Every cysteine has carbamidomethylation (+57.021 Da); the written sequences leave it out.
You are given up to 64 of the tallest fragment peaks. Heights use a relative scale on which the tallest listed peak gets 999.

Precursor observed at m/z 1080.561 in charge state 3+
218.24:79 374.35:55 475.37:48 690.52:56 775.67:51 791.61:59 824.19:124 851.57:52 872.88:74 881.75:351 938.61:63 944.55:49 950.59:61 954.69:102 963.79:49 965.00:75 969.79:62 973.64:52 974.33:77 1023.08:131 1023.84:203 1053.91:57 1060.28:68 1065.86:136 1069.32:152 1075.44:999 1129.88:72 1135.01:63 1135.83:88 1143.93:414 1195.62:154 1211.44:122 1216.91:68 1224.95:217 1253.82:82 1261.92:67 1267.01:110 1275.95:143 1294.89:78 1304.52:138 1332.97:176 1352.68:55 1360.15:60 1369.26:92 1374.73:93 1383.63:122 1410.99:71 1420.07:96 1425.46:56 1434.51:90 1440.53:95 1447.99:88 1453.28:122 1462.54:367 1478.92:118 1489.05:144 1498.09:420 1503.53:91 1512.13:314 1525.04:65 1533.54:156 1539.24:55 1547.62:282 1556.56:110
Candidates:
1. QGASSTYRPVSIQRDDIAVLQYTGGTTGVAK | 0.99
PTMs: none; Molecular formula: C139H227N41O48; Calculated mass: 3238.6582 Da; Intensity explained: 47%; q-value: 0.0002; Precursor neutral mass: 3238.661 Da; Residues the ladder does not order: G2-R8, P9-S11, I12-D15, I17-A18, L20-Q21, A30-K31
Matched peaks:
218.24 79 y2
374.35 55 y4
475.37 48 y5
690.52 56 y8
775.67 51 n/a
791.61 59 n/a
824.19 124 b15++
851.57 52 b8
872.88 74 n/a
881.75 351 b16++
938.61 63 n/a
944.55 49 n/a
950.59 61 n/a
954.69 102 y10
963.79 49 n/a
965.00 75 n/a
969.79 62 n/a
973.64 52 b18++
974.33 77 n/a
1023.08 131 b19++
1023.84 203 n/a
1053.91 57 y20++
1060.28 68 n/a
1065.86 136 n/a
1069.32 152 n/a
1075.44 999 n/a
1129.88 72 n/a
1135.01 63 n/a
1135.83 88 n/a
1143.93 414 b21++
1195.62 154 y12
1211.44 122 n/a
1216.91 68 n/a
1224.95 217 b22++
1253.82 82 n/a
1261.92 67 n/a
1267.01 110 b23-H2O++ or b23-NH3++
1275.95 143 b23++
1294.89 78 y13
1304.52 138 b24++
1332.97 176 b25++
1352.68 55 n/a
1360.15 60 n/a
1369.26 92 n/a
1374.73 93 n/a
1383.63 122 b26++
1410.99 71 n/a
1420.07 96 n/a
1425.46 56 n/a
1434.51 90 n/a
1440.53 95 n/a
1447.99 88 n/a
1453.28 122 b28-H2O++
1462.54 367 b28++
1478.92 118 y15
1489.05 144 n/a
1498.09 420 n/a
1503.53 91 n/a
1512.13 314 b29++
1525.04 65 n/a
1533.54 156 n/a
1539.24 55 n/a
1547.62 282 b30++ or y30-H2O++
1556.56 110 y30++

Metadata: Recorded for this sample: run type: fraction series; organism: Candidatus Nanohaloarchaeum antarcticus with Halorubrum lacusprofundi (enrichment co-culture); material: cells (whole cell protein extract); extract: SDS-PAGE gel slice, in-gel trypsin digest; fraction: gel slice 52-95 kDa. Digestion: trypsin. Note that the instrument was Orbitrap Fusion Lumos. MS2 resolution: low (0.5 m/z tolerance).